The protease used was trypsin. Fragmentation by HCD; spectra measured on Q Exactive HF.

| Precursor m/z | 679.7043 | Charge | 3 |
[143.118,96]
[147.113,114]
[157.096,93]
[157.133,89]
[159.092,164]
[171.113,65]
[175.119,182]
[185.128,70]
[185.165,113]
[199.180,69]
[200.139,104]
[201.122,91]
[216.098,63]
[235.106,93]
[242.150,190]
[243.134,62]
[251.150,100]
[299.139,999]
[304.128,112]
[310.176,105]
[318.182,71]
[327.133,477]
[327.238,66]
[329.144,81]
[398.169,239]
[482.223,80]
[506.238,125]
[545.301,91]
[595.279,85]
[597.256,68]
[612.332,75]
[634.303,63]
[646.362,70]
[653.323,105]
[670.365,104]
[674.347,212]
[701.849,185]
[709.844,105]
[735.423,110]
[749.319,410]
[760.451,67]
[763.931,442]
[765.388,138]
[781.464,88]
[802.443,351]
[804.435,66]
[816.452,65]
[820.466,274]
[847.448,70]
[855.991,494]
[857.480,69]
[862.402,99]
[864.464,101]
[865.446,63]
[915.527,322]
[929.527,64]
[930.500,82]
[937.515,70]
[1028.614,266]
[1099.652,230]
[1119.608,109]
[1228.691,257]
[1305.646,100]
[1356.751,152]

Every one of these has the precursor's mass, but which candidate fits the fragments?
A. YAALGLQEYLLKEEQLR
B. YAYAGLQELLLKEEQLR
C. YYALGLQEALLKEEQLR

Best fit: C

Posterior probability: 0.99
Annotated peaks: internal LG-CO = 143.12, internal AL-CO = 157.13, internal LG = 171.11, y1 = 175.12, internal AL = 185.13, internal YA = 235.11, internal LQ = 242.15, a2 = 299.14, b2 = 327.13, internal QEA = 329.14, b3 = 398.17, y4 = 545.30, y11-NH3++ = 670.37, y5 = 674.35, y12++ = 735.42, y13++ = 763.93, y6 = 802.44, y14++ = 820.47, y15++ = 855.99, y7 = 915.53, y16++ = 937.52, y8 = 1028.61, y9 = 1099.65, y10 = 1228.69, y11 = 1356.75
Further peaks fit a co-eluting peptide: LHENTIGVM(ox)TNSPPYDFHMLNLR, 4+, precursor 679.58. Ions: b2 = 251.15, b7 = 765.39, b8 = 864.46, y7 = 930.50, y10 = 1305.65